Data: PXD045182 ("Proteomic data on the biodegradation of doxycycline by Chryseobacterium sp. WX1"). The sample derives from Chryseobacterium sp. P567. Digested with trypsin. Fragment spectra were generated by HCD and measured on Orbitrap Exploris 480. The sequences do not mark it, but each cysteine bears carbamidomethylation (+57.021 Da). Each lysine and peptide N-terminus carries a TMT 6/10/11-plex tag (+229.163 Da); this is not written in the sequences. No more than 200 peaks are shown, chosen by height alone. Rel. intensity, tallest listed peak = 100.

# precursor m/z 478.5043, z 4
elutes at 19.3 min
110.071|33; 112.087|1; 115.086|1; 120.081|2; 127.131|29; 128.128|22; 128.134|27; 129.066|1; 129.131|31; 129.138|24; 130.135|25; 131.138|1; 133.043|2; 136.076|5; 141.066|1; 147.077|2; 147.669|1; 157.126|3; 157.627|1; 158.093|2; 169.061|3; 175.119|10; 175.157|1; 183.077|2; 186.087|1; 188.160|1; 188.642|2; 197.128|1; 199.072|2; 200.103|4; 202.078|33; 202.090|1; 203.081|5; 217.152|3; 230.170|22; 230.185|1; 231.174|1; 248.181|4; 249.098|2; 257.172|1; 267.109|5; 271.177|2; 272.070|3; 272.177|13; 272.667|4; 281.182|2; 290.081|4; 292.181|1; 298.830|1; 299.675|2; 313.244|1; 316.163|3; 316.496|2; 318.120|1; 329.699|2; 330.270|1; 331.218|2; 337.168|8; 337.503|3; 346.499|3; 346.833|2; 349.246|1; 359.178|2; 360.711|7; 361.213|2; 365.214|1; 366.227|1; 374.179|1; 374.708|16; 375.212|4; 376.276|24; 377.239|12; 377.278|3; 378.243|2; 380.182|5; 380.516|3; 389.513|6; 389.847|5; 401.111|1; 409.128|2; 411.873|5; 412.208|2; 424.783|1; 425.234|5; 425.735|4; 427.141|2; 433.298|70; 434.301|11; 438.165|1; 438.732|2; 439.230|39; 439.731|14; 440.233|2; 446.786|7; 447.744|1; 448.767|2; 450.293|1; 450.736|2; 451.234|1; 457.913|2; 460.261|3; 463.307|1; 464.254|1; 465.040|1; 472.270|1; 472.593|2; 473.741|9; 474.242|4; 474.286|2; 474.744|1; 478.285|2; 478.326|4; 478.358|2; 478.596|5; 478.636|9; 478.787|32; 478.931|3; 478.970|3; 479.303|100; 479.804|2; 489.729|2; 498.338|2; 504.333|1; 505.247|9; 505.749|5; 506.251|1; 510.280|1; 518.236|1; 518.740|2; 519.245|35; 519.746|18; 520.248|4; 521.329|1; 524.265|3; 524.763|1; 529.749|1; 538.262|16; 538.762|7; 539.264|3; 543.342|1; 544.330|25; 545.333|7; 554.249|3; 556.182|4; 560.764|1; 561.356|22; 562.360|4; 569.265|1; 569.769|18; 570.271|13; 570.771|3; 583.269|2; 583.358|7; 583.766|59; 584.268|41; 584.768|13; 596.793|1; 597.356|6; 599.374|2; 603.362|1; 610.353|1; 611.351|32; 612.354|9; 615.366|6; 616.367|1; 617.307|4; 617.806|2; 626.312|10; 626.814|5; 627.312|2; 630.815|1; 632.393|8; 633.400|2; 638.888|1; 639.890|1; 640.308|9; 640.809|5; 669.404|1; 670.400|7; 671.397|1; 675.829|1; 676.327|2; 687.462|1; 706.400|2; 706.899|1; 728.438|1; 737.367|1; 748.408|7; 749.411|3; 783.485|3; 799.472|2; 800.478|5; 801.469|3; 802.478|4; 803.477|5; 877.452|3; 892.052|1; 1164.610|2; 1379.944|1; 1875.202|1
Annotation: 110.07 -> H immonium, 120.08 -> F immonium, 127.13 -> tag reporter, 128.13 -> tag reporter, 128.13 -> tag reporter, 129.13 -> tag reporter, 129.14 -> tag reporter, 130.14 -> tag reporter, 131.14 -> tag reporter, 133.04 -> C(cam) immonium, 158.09 -> internal QG-CO, 186.09 -> internal QG, 188.64 -> y1^2+, 200.10 -> internal AQ, 217.15 -> y2^2+, 230.17 -> cleaved tag, 231.17 -> cleaved tag iso1, 249.10 -> internal HE-H2O, 267.11 -> internal HE, 272.07 -> internal EC-H2O, 272.67 -> y3-NH3^2+, 281.18 -> y3^2+, 290.08 -> internal EC, 346.50 -> b6^3+, 346.83 -> b6^3+ iso1, 349.25 -> a1, 374.71 -> b4^2+, 375.21 -> b4^2+ iso1, 376.28 -> y1, 377.24 -> b1, 377.28 -> y1 iso1, 378.24 -> b1 iso1, 389.51 -> b7^3+, 389.85 -> b7^3+ iso1, 409.13 -> internal HEC-H2O, 427.14 -> internal HEC, 433.30 -> y2, 434.30 -> y2 iso1, 439.23 -> b5^2+, 439.73 -> b5^2+ iso1, 440.23 -> b5^2+ iso2, 474.29 -> b2, 519.25 -> b6^2+, 519.75 -> b6^2+ iso1, 520.25 -> b6^2+ iso2, 543.34 -> y3-H2O, 544.33 -> y3-NH3, 545.33 -> y3-NH3 iso1, 556.18 -> internal HECE, 561.36 -> y3, 562.36 -> y3 iso1, 583.36 -> a3, 583.77 -> b7^2+, 584.27 -> b7^2+ iso1, 584.77 -> b7^2+ iso2, 611.35 -> b3, 612.35 -> b3 iso1, 615.37 -> y4-NH3, 616.37 -> y4-NH3 iso1, 632.39 -> y4, 633.40 -> y4 iso1, 640.31 -> b8^2+, 640.81 -> b8^2+ iso1, 675.83 -> b9^2+, 676.33 -> b9^2+ iso1, 748.41 -> b4, 749.41 -> b4 iso1, 877.45 -> b5
Assignment: FPHHECEIAQGK
Estimated confidence: 0.99
Modifications: only the fixed ones
Calculated monoisotopic mass: 1909.9874 Da
Precursor error: +0.3 ppm
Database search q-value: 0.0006
Residues whose order the peaks leave open: none